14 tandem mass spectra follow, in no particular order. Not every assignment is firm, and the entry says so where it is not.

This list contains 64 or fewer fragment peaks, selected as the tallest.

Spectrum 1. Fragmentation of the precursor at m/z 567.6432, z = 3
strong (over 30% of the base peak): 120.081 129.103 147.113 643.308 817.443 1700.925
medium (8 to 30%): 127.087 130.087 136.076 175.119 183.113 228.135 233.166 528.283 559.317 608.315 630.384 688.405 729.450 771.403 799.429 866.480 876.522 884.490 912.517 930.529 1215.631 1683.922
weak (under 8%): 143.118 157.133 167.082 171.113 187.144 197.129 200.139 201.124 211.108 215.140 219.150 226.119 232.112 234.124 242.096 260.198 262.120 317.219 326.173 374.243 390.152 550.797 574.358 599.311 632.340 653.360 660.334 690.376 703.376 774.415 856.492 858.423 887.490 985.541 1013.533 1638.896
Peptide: [Formyl]-TRELDKLENSLGGIK
Probability: 80%
Not ruled out: T[Formyl]RELDKLENSLGGIK (10%)
Neutral mass: 1699.908 Da
Annotation, assuming the first: 147.113 (y1), 260.198 (y2), 317.219 (y3), 374.243 (y4), 574.358 (y6), 688.405 (y7), 817.443 (y8), 930.529 (y9), 528.283 (b4), 643.308 (b5), 771.403 (b6), 884.490 (b7), 1013.533 (b8), 129.103 (y1-H2O), 130.087 (y1-NH3), 799.429 (y8-H2O), 912.517 (y9-H2O), 866.480 (b7-H2O), 856.492 (a7), 985.541 (a8), 1700.925 (parent), 228.135 (internal LGG)

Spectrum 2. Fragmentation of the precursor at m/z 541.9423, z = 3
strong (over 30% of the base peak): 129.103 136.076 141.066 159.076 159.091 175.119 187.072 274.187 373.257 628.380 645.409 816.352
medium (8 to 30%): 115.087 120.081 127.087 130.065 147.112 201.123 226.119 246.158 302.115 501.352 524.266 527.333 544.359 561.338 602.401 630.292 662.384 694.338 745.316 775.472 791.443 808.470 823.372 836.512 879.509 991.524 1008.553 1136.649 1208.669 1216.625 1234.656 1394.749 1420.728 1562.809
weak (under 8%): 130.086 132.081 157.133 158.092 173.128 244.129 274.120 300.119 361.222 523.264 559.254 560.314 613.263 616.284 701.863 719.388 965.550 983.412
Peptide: ADWDKEAYTK[Carbamyl]VVR
Probability: 90%
Not ruled out: nothing close
Theoretical neutral mass: 1622.8053 Da; Neutral mass: 1622.805 Da
Annotation: 175.119 (y1), 274.187 (y2), 373.257 (y3), 544.359 (y4), 645.409 (y5), 808.470 (y6), 879.509 (y7), 1008.553 (y8), 1136.649 (y9), 719.388 (y11^2+), 187.072 (b2), 616.284 (b5), 745.316 (b6), 816.352 (b7), 158.092 (y1-NH3), 527.333 (y4-NH3), 628.380 (y5-NH3), 791.443 (y6-NH3), 991.524 (y8-NH3), 560.314 (y9-NH3^2+), 1234.656 (y10-NH3), 1420.728 (y11-NH3), 159.076 (a2), 244.129 (internal DK), 274.120 (internal DW-CO), 302.115 (internal DW), 559.254 (internal WDKE), 136.076 (Y immonium), 159.091 (W immonium)

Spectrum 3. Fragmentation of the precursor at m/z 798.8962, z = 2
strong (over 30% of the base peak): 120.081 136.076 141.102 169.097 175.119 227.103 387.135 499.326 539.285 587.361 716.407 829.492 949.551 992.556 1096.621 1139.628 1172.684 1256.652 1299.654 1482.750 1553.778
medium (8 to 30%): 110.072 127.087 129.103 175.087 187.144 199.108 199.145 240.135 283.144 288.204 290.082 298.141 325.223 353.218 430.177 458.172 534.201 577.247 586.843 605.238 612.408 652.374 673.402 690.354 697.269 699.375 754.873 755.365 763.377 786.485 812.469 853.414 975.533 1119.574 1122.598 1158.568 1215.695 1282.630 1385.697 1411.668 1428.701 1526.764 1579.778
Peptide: APEC[Carbamidomethyl]FYIEQK[Carbamyl]LR
Probability: 90%
Not ruled out: nothing close
Theoretical neutral mass: 1595.7766 Da; Neutral mass: 1595.778 Da
Annotation: 175.119 (y1), 288.204 (y2), 587.361 (y4), 716.407 (y5), 829.492 (y6), 992.556 (y7), 1139.628 (y8), 1299.654 (y9), 1428.701 (y10), 763.377 (y11^2+), 169.097 (b2), 298.141 (b3), 458.172 (b4), 605.238 (b5), 699.375 (y5-NH3), 812.469 (y6-NH3), 975.533 (y7-NH3), 1122.598 (y8-NH3), 1282.630 (y9-NH3), 1411.668 (y10-NH3), 754.873 (y11-NH3^2+), 141.102 (a2), 430.177 (a4), 577.247 (a5), 199.108 (internal PE-CO), 227.103 (internal PE), 290.082 (internal EC[Carbamidomethyl]), 387.135 (internal PEC[Carbamidomethyl]), 534.201 (internal PEC[Carbamidomethyl]F), 697.269 (internal PEC[Carbamidomethyl]FY), 120.081 (F immonium), 136.076 (Y immonium)

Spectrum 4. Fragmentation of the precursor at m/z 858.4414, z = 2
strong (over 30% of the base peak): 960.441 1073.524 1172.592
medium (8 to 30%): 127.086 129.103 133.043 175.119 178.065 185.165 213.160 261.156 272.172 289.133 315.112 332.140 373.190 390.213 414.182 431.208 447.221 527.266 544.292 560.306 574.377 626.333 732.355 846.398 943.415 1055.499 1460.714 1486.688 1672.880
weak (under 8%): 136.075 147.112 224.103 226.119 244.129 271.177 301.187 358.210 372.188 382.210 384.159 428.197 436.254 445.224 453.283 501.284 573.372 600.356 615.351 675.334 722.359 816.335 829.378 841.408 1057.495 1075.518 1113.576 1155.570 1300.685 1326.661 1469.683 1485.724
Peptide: VIC[Carbamidomethyl]K[Carbamyl]VLNNGDLGENK
Probability: 90%
Not ruled out: nothing close
Theoretical neutral mass: 1714.8672 Da; Neutral mass: 1714.868 Da
Annotation: 147.112 (y1), 261.156 (y2), 447.221 (y4), 560.306 (y5), 675.334 (y6), 732.355 (y7), 846.398 (y8), 960.441 (y9), 1073.524 (y10), 1172.592 (y11), 213.160 (b2), 373.190 (b3), 544.292 (b4), 129.103 (y1-H2O), 244.129 (y2-NH3), 372.188 (y3-H2O), 829.378 (y8-NH3), 943.415 (y9-NH3), 1155.570 (y11-NH3), 1485.724 (y13-H2O), 1486.688 (y13-NH3), 527.266 (b4-NH3), 626.333 (b5-NH3), 185.165 (a2), 271.177 (internal K[Carbamyl]V), 332.140 (internal C[Carbamidomethyl]K[Carbamyl]), 431.208 (internal C[Carbamidomethyl]K[Carbamyl]V), 445.224 (internal IC[Carbamidomethyl]K[Carbamyl]), 133.043 (C(cam) immonium)

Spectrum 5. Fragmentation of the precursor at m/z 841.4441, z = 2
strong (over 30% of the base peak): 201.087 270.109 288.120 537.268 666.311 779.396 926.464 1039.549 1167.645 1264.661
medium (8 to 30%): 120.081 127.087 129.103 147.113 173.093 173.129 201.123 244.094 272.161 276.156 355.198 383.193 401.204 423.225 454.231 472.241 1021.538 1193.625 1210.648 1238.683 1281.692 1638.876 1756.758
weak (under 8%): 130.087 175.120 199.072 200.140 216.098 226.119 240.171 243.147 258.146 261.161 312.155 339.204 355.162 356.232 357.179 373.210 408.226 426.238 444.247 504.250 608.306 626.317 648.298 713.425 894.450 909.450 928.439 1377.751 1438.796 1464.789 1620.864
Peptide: AESLAK[Carbamyl]LFIENFEK
Probability: 90%
Not ruled out: nothing close
Theoretical neutral mass: 1680.8723 Da; Neutral mass: 1680.874 Da
Annotation: 147.113 (y1), 276.156 (y2), 423.225 (y3), 537.268 (y4), 666.311 (y5), 779.396 (y6), 926.464 (y7), 1039.549 (y8), 1210.648 (y9), 1281.692 (y10), 201.087 (b2), 288.120 (b3), 401.204 (b4), 472.241 (b5), 129.103 (y1-H2O), 130.087 (y1-NH3), 258.146 (y2-H2O), 648.298 (y5-H2O), 1021.538 (y8-H2O), 1193.625 (y9-NH3), 1264.661 (y10-NH3), 1377.751 (y11-NH3), 1464.789 (y12-NH3), 270.109 (b3-H2O), 383.193 (b4-H2O), 454.231 (b5-H2O), 626.317 (b6-NH3), 173.093 (a2), 373.210 (a4), 444.247 (a5), 173.129 (internal SL-CO), 201.123 (internal SL), 216.098 (internal EN-CO), 243.147 (internal AK[Carbamyl]), 244.094 (internal EN), 261.161 (internal LF), 272.161 (internal SLA), 356.232 (internal LAK[Carbamyl]), 357.179 (internal IEN), 504.250 (internal FIEN), 120.081 (F immonium)

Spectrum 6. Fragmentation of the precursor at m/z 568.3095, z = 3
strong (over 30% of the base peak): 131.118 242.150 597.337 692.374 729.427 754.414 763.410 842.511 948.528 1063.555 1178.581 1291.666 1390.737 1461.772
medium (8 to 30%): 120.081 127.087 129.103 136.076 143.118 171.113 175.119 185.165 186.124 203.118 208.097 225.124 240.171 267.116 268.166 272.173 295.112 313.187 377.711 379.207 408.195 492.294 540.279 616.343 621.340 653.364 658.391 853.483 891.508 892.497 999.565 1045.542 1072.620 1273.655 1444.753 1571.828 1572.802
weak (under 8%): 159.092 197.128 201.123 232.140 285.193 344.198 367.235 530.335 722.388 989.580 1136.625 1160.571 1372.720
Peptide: LQAVLDN[Deamidated]GKAAEIFGR
Probability: 99%
Not ruled out: nothing close
Theoretical neutral mass: 1701.9050 Da; Neutral mass: 1701.907 Da
Annotation: 175.119 (y1), 232.140 (y2), 379.207 (y3), 492.294 (y4), 621.340 (y5), 692.374 (y6), 763.410 (y7), 891.508 (y8), 948.528 (y9), 1063.555 (y10), 1178.581 (y11), 1291.666 (y12), 1390.737 (y13), 1461.772 (y14), 242.150 (b2), 313.187 (b3), 1045.542 (y10-H2O), 1160.571 (y11-H2O), 1273.655 (y12-H2O), 1372.720 (y13-H2O), 1444.753 (y14-NH3), 722.388 (y14-H2O^2+), 1571.828 (y15-H2O), 1572.802 (y15-NH3), 225.124 (b2-NH3), 285.193 (a3), 143.118 (internal AV-CO), 171.113 (internal AV), 186.124 (internal GK), 120.081 (F immonium)

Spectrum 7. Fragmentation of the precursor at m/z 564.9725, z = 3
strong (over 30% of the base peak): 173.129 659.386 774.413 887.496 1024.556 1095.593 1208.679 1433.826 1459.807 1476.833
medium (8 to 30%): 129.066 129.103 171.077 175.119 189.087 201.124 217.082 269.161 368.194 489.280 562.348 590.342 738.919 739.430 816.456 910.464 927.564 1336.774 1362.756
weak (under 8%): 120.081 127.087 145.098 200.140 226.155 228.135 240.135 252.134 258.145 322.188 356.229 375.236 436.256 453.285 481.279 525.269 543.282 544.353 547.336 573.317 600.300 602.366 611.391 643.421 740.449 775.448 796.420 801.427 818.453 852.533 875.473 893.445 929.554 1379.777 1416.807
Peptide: TDPK[Carbamyl]IAHLDGLNLSR
Probability: 90%
Not ruled out: nothing close
Theoretical neutral mass: 1691.8955 Da; Neutral mass: 1691.896 Da
Annotation: 175.119 (y1), 375.236 (y3), 489.280 (y4), 602.366 (y5), 659.386 (y6), 774.413 (y7), 887.496 (y8), 1024.556 (y9), 1095.593 (y10), 1208.679 (y11), 1379.777 (y12), 1476.833 (y13), 738.919 (y13^2+), 217.082 (b2), 1362.756 (y12-NH3), 1459.807 (y13-NH3), 189.087 (a2), 173.129 (internal LS-CO), 200.140 (internal LN-CO), 201.124 (internal LS), 228.135 (internal LN), 269.161 (internal PK[Carbamyl]), 322.188 (internal IAH), 356.229 (internal K[Carbamyl]IA), 453.285 (internal PK[Carbamyl]IA), 590.342 (internal PK[Carbamyl]IAH)

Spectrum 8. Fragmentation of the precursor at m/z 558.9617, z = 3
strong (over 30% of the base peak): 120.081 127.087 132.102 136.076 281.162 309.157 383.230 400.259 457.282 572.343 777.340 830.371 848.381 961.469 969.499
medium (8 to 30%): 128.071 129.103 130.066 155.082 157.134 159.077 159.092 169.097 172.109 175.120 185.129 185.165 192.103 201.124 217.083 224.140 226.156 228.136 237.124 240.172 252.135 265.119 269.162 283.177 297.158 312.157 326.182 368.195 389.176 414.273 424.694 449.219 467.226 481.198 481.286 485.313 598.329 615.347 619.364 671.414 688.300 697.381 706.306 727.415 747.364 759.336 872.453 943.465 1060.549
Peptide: YTDTPAGAALVSAGPK[Carbamyl]L
Probability: 90%
Not ruled out: nothing close
Theoretical neutral mass: 1673.8625 Da; Neutral mass: 1673.863 Da
Annotation: 132.102 (y1), 400.259 (y3), 457.282 (y4), 615.347 (y6), 265.119 (b2), 481.198 (b4), 706.306 (b7), 777.340 (b8), 848.381 (b9), 961.469 (b10), 1060.549 (b11), 383.230 (y3-NH3), 598.329 (y6-NH3), 697.381 (y7-NH3), 688.300 (b7-H2O), 759.336 (b8-H2O), 830.371 (b9-H2O), 943.465 (b10-H2O), 237.124 (a2), 127.087 (internal GP-CO), 155.082 (internal GP), 157.134 (internal AL-CO), 159.077 (internal SA), 169.097 (internal PA), 185.129 (internal AL), 217.083 (internal TD), 269.162 (internal PK[Carbamyl]), 297.158 (internal PAGA), 326.182 (internal GPK[Carbamyl]), 368.195 (internal PAGAA), 136.076 (Y immonium)

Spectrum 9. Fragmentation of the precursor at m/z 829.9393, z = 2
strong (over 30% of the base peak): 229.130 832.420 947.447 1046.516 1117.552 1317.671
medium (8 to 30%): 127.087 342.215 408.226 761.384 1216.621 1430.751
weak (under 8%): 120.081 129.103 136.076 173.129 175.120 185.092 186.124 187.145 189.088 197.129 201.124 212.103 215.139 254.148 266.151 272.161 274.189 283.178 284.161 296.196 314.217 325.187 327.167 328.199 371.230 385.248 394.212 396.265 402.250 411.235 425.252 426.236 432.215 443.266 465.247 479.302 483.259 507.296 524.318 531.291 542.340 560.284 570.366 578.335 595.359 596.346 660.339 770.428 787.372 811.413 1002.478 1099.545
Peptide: GK[Carbamyl]ITVAVDATEEQVR
Probability: 85%
Not ruled out: nothing close
Theoretical neutral mass: 1657.8635 Da; Neutral mass: 1657.864 Da
Annotation: 175.120 (y1), 274.189 (y2), 402.250 (y3), 531.291 (y4), 660.339 (y5), 761.384 (y6), 832.420 (y7), 947.447 (y8), 1046.516 (y9), 1117.552 (y10), 1216.621 (y11), 1317.671 (y12), 1430.751 (y13), 229.130 (b2), 342.215 (b3), 443.266 (b4), 1099.545 (y10-H2O), 212.103 (b2-NH3), 325.187 (b3-NH3), 425.252 (b4-H2O), 426.236 (b4-NH3), 524.318 (b5-H2O), 595.359 (b6-H2O), 596.346 (b6-NH3), 314.217 (a3), 173.129 (internal TV-CO), 187.145 (internal IT-CO), 197.129 (internal IT-H2O), 201.124 (internal TV), 215.139 (internal IT), 272.161 (internal TVA), 371.230 (internal TVAV), 385.248 (internal ITVA)

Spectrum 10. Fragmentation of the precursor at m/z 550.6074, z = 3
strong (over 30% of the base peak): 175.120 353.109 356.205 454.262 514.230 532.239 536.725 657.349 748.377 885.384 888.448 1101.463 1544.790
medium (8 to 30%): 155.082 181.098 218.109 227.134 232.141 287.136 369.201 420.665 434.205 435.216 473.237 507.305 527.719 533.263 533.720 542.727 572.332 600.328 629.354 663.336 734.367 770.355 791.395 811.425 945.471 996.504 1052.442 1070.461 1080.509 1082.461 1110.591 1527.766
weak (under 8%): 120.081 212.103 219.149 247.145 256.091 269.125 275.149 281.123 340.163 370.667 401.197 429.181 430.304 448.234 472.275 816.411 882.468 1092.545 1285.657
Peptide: no confident match
Neutral mass: 1648.800 Da

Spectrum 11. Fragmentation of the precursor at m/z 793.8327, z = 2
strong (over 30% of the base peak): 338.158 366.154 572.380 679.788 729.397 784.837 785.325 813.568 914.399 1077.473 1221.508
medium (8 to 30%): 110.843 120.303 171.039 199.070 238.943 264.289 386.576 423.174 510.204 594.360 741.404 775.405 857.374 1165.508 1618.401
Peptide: GGGGHGSYGSGSSSGGYR
Probability: 90%
Not ruled out: nothing close
Theoretical neutral mass: 1585.6506 Da; Neutral mass: 1585.651 Da; Termini: one end was not made by the enzyme
Annotation: 857.374 (y9), 914.399 (y10), 1077.473 (y11), 1221.508 (y13), 679.788 (y14^2+), 366.154 (b5), 423.174 (b6), 510.204 (b7), 338.158 (a5), 784.837 (parent-H2O^2+), 785.325 (parent-NH3^2+)

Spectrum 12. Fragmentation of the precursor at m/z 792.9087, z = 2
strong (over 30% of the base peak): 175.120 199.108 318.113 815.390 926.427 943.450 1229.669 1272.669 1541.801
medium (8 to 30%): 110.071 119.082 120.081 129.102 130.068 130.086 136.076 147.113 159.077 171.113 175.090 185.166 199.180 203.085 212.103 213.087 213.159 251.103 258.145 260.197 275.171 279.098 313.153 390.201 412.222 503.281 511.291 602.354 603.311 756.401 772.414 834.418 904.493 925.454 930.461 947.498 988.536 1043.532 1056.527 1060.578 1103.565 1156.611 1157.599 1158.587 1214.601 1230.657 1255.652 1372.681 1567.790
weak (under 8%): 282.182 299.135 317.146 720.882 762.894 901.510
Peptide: TPNPDILC[Carbamidomethyl]NK[Carbamyl]EIK
Probability: 90%
Not ruled out: nothing close
Theoretical neutral mass: 1583.7977 Da; Neutral mass: 1583.803 Da
Annotation: 147.113 (y1), 260.197 (y2), 834.418 (y6), 947.498 (y7), 1060.578 (y8), 1272.669 (y10), 199.108 (b2), 313.153 (b3), 129.102 (y1-H2O), 130.086 (y1-NH3), 930.461 (y7-NH3), 1157.599 (y9-H2O), 1158.587 (y9-NH3), 1255.652 (y10-NH3), 171.113 (a2)
Probably co-isolated: LVSAGTIQPDDVVDR, charge 2, m/z 792.92; its peaks: 175.120 (y1), 213.159 (b2), 603.311 (y5), 815.390 (y7), 943.450 (y8), 1214.601 (y11), 1372.681 (y13)

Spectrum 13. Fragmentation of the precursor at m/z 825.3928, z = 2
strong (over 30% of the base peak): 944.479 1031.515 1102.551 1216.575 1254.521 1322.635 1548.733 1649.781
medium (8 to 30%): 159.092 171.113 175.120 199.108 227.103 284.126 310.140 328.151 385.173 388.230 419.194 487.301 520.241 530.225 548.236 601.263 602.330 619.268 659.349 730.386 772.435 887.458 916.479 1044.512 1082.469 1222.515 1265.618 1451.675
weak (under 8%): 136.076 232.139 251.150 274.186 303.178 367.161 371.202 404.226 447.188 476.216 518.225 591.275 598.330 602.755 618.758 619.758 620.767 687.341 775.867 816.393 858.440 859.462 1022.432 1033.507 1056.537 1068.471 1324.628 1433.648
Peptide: TPEGYASGS[Formyl]LGPTTAGR
Probability: 85%
Not ruled out: nothing close
Theoretical neutral mass: 1648.7693 Da; Neutral mass: 1648.771 Da
Annotation: 175.120 (y1), 232.139 (y2), 303.178 (y3), 404.226 (y4), 602.330 (y6), 659.349 (y7), 772.435 (y8), 887.458 (y9), 944.479 (y10), 1031.515 (y11), 1102.551 (y12), 1265.618 (y13), 1322.635 (y14), 1451.675 (y15), 1548.733 (y16), 199.108 (b2), 328.151 (b3), 385.173 (b4), 548.236 (b5), 619.268 (b6), 310.140 (b3-H2O), 367.161 (b4-H2O), 530.225 (b5-H2O), 601.263 (b6-H2O), 171.113 (a2), 520.241 (a5), 591.275 (a6), 816.393 (parent-H2O^2+), 1649.781 (parent), 227.103 (internal PE), 284.126 (internal PEG), 447.188 (internal PEGY), 518.225 (internal PEGYA), 136.076 (Y immonium)

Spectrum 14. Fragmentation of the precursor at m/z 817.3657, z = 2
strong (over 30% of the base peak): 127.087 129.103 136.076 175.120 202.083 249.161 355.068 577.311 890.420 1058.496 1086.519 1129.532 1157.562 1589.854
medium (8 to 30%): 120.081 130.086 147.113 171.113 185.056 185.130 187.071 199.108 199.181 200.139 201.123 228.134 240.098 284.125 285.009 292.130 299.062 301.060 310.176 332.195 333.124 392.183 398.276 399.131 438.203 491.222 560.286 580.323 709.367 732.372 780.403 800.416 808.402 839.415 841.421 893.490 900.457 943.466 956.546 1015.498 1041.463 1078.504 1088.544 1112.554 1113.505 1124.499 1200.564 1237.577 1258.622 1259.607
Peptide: SNMTAADYAEK[Carbamyl]FSR
Probability: 90%
Not ruled out: nothing close
Theoretical neutral mass: 1632.7202 Da; Neutral mass: 1632.717 Da
Annotation: 175.120 (y1), 580.323 (y4), 709.367 (y5), 780.403 (y6), 943.466 (y7), 1058.496 (y8), 1129.532 (y9), 1200.564 (y10), 202.083 (b2), 333.124 (b3), 1041.463 (y8-NH3), 185.056 (b2-NH3), 120.081 (F immonium), 136.076 (Y immonium)

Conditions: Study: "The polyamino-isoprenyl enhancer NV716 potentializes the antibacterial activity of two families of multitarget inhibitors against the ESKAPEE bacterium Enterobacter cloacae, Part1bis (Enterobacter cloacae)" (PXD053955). The sample was prepared from Enterobacter cloacae. Proteins were digested with trypsin. The instrument was Q Exactive Plus. Note that fragments of known charge are reported as if singly charged.